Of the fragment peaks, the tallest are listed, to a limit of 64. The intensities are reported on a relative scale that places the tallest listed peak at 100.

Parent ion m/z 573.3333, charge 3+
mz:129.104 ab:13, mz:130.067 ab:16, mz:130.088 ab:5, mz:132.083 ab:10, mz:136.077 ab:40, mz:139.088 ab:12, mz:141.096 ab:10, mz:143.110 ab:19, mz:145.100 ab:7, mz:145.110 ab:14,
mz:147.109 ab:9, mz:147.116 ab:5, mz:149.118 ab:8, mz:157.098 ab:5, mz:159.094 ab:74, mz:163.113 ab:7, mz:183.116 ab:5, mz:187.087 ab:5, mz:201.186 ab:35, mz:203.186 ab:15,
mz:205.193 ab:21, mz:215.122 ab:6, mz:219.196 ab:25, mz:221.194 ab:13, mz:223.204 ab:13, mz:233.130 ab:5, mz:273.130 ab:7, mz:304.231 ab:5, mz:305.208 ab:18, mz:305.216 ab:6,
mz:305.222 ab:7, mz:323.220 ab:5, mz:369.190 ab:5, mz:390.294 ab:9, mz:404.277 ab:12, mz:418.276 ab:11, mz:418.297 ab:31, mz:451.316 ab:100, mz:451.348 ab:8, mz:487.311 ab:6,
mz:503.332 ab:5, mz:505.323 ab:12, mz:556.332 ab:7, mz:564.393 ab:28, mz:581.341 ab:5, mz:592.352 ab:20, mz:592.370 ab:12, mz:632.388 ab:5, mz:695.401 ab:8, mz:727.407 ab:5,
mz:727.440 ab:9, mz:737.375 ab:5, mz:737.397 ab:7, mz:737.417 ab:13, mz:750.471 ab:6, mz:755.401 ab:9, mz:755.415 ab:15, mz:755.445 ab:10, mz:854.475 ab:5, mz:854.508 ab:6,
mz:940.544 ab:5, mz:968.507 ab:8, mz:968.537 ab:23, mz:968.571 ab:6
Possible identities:
#1 [+304.2054]-ISSYVNWIK[+304.2054] (confidence 0.99)
Modifications: an iTRAQ 8-plex tag on the N-terminus and an iTRAQ 8-plex tag on K9 | Elemental formula: C67[13C]14H128N18[15N]2O20 | Calculated mass: 1717.0024 Da | Precursor mass error: -14.2 ppm | Cleavages seen: 8 of 8 | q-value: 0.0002 | Taxon: Felis catus | Order not fixed by the main ion series: none
Matched peaks: 136.077: Y immonium | 159.094: W immonium | 390.294: a1 | 418.297: b1 | 451.316: y1 | 487.311: b2-18 | 505.323: b2 | 564.393: y2 | 592.370: b3 | 737.417: b4-18 | 750.471: y3 | 755.415: b4 | 854.508: b5 | 968.537: b6

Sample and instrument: organism=Felis catus. Peptides were produced with trypsin as the protease. MS/MS acquired on TripleTOF 5600.